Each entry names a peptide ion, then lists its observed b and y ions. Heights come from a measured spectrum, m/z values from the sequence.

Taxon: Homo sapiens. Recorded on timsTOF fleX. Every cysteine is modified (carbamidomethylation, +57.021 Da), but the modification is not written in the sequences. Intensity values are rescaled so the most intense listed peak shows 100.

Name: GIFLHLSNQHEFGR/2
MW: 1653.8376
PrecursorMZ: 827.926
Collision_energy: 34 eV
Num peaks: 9
232.140 91 y2
508.251 37 y4
568.324 87 b5
681.408 58 b6
773.369 81 y6
1087.528 100 y9
1147.601 46 b10
1276.643 66 b11
1337.671 30 y11

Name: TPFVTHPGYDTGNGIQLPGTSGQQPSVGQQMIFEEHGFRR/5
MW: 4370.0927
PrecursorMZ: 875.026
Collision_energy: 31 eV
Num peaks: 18
546.292 34 b5
694.318 36 b13^2
722.828 48 b14^2
725.356 100 y11^2
779.370 45 b15^2
843.400 61 b16^2
899.942 70 b17^2
948.468 15 b18^2
959.473 70 y16^2
1023.502 70 y17^2
1027.503 22 b20^2
1071.019 67 b21^2
1087.532 48 y18^2
1115.516 49 b10
1159.558 44 y20^2
1227.588 38 b24^2
1238.593 21 y22^2
1287.119 74 y23^2

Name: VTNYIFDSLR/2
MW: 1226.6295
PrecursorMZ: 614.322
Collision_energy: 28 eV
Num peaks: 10
315.166 40 b3
478.230 44 b4
490.262 75 y4
591.314 45 b5
637.330 100 y5
750.414 69 y6
913.478 34 y7
1027.521 26 y8
1053.525 23 b9
1128.568 92 y9

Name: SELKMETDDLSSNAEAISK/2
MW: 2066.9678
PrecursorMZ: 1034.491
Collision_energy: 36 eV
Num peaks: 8
347.229 87 y3
418.266 100 y4
718.344 61 b6
732.389 100 y7
906.453 39 y9
934.419 63 b8
1019.537 36 y10
1610.721 91 y15

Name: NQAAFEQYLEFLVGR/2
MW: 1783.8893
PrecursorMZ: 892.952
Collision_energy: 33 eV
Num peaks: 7
385.183 62 b4
532.251 37 b5
591.361 100 y5
720.404 68 y6
789.353 63 b7
996.551 55 y8
1400.721 34 y11

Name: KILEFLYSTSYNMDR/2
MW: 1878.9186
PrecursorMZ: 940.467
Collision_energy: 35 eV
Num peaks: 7
484.313 100 b4
698.293 67 y5
744.465 36 b6
785.325 41 y6
886.372 16 y7
973.404 86 y8
1638.747 16 y13

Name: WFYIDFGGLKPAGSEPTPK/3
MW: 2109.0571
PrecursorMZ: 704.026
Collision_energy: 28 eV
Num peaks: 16
221.637 8 y4^2
334.155 48 b2
442.230 86 y9^2
610.302 39 b4
693.375 54 y14^2
698.358 100 b12^2
715.362 58 y7
725.329 27 b5
726.869 62 b13^2
750.888 64 y15^2
786.399 38 y8
807.430 56 y16^2
883.452 42 y9
888.962 70 y17^2
962.496 26 y18^2
1227.620 8 b10

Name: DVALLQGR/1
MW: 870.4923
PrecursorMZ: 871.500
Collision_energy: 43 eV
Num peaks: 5
512.308 100 b5
640.366 44 b6
657.404 32 y6
697.388 97 b7
756.473 71 y7

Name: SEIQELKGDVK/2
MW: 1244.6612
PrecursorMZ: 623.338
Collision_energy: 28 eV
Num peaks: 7
418.230 47 y4
546.325 68 y5
659.409 52 y6
788.451 69 y7
916.510 100 y8
1000.495 75 b9
1099.563 60 b10

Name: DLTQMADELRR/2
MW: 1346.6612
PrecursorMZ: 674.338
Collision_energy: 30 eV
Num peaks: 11
229.118 40 b2
444.304 100 y3
458.225 35 b4
573.347 48 y4
589.265 31 b5
688.374 27 y5
759.411 52 y6
890.451 93 y7
904.372 21 b8
1018.510 68 y8
1173.557 40 b10

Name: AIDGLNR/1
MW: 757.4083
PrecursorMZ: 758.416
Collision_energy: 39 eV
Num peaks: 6
289.162 12 y2
357.177 4 b4
459.267 100 y4
574.294 27 y5
584.304 22 b6
687.378 16 y6

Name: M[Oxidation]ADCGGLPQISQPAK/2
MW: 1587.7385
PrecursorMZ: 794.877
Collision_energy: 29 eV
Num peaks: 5
721.264 72 b7
868.489 100 y8
1059.460 82 b10
1255.646 77 y12
1442.640 65 b14

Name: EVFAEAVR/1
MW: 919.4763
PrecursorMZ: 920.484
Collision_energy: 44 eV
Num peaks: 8
345.224 61 y3
447.224 52 b4
474.267 59 y4
545.304 92 y5
576.266 72 b5
647.304 51 b6
692.373 89 y6
791.441 100 y7

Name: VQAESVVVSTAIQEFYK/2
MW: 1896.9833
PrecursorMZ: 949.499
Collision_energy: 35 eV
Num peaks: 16
228.134 51 b2
428.214 54 b4
515.246 100 b5
586.287 45 y4
614.314 24 b6
713.383 57 b7
714.346 79 y5
812.451 87 b8
827.430 90 y6
898.467 40 y7
999.515 99 y8
1086.547 41 y9
1184.652 59 b12
1185.615 81 y10
1284.683 61 y11
1312.711 45 b13